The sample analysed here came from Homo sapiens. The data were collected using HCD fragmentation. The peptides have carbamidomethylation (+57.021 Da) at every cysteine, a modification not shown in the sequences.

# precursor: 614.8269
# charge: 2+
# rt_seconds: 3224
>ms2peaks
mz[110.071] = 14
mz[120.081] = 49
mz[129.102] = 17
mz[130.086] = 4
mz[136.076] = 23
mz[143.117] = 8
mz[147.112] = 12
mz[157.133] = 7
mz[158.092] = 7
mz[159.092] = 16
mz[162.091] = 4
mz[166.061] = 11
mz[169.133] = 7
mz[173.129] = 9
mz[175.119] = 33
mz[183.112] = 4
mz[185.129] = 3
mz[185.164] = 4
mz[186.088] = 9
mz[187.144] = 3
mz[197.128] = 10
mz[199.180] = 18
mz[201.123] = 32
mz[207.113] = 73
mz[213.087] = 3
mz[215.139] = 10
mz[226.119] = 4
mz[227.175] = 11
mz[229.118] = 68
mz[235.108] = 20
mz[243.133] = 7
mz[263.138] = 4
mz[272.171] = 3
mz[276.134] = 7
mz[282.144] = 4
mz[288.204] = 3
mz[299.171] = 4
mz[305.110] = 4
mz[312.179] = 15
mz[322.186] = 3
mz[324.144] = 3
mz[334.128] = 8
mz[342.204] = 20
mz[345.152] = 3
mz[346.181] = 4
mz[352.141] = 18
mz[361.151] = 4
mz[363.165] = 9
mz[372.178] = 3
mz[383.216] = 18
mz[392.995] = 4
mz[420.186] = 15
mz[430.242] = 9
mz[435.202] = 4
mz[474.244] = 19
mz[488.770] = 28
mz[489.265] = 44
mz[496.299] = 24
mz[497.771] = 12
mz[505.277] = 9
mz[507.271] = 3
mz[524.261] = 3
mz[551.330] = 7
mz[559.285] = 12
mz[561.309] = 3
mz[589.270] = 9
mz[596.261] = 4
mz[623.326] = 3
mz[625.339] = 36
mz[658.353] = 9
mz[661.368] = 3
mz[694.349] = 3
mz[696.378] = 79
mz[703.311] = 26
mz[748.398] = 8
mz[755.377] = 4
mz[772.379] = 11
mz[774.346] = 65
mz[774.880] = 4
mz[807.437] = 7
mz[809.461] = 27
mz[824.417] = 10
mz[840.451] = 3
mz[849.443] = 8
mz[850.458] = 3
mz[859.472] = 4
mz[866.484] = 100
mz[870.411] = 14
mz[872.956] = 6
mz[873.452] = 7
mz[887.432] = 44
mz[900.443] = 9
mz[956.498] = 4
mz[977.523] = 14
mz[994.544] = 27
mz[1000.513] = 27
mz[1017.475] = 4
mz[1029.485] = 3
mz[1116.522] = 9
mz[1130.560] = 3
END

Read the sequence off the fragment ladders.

Precursor m/z 614.8269 at 2+ works out to 1227.639 Da neutral mass.

y series, read from the C-terminus, beginning at water plus a proton (19.018):
y1 175.119: +156.101 = R
y2 312.179: +137.060 = H
y3 383.216: +71.037 = A
y4 496.299: +113.083 = L/I
y5 625.339: +129.040 = E
y6 696.378: +71.039 = A
y7 809.461: +113.083 = L/I
y8 866.484: +57.023 = G
y9 994.544: +128.060 = Q
Gap between the last y ion and the whole peptide (MH+): 234.10 = a mass that would fit A + Y, or F + S, or H + P

The b ions, taken from the N-terminus, build up from a proton (1.007):
b2 235.108: +234.101 = a mass that would fit A + Y, or F + S, or H + P
b3 363.165: +128.057 = Q
b4 420.186: +57.021 = G

From these steps alone: {234.101}QGLAELAHR. L is written for L/I.

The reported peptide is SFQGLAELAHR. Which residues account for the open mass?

234.101 Da is SF, whose residues add up to 234.100.
The whole peptide comes to 1227.636 Da, against 1227.639 measured.

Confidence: very strong, 99%
Peak assignments:
110.071: H immonium
120.081: F immonium
157.133: int(LA-CO)
158.092: y1-NH3+
175.119: y1+
185.129: int(LA)
186.088: int(QG)
207.113: a2+
215.139: int(EL-CO)
235.108: b2+
243.133: int(EL)
276.134: int(FQ)
299.171: int(QGL)
312.179: y2+
322.186: int(LAH)
345.152: b3-H2O+
363.165: b3+
383.216: y3+
420.186: b4+
488.770: y9-H2O++
489.265: y9-NH3++
496.299: y4+
497.771: y9++
625.339: y5+
696.378: y6+
809.461: y7+
866.484: y8+
900.443: b9-NH3+
977.523: y9-NH3+
994.544: y9+